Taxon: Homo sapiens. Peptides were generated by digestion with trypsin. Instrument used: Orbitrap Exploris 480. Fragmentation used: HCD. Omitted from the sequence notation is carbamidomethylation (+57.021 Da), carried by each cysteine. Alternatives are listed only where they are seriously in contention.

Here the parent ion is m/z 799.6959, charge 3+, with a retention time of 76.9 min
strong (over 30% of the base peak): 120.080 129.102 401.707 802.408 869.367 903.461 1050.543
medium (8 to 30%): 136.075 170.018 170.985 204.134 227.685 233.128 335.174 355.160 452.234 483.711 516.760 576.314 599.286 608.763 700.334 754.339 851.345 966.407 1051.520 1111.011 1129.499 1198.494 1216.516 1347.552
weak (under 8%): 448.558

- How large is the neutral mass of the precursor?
  2396.066 Da, obtained as 3 × (m/z − 1.00728).

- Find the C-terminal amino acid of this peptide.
  K (lysine).

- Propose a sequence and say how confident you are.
  KYEEGFDPYSMFTPEQIMGK (0.99)

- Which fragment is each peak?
  - imm(F), 120.080
- y1-18, 129.102
- imm(Y), 136.075
- y2, 204.134
- y3, 335.174
- internal PEQ, 355.160
- y7^2, 401.707
- y8^2, 452.234
- b8^2, 483.711
- y9-18^2, 516.760
- y5, 576.314
- internal PEQIM, 599.286
- b10^2, 608.763
- b6, 754.339
- y7, 802.408
- b7-18, 851.345
- b7, 869.367
- y8, 903.461
- b8, 966.407
- y9, 1050.543
- b9, 1129.499
- b10-18, 1198.494
- b10, 1216.516
- b11, 1347.552